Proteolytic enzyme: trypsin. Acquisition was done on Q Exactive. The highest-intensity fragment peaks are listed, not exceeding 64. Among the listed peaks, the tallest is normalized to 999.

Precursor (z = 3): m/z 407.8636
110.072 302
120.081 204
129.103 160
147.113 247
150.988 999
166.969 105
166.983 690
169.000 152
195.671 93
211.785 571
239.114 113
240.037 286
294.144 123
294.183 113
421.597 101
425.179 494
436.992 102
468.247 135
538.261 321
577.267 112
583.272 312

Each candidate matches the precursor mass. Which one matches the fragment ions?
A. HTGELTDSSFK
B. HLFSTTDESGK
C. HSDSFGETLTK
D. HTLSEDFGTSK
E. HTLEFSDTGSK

A fits best.

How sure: 99%
Peak annotations: immonium H 110.072, immonium F 120.081, y1-H2O 129.103, y1 147.113, b2 239.114, y2 294.183, b4 425.179, y4 468.247, b5 538.261, y5 583.272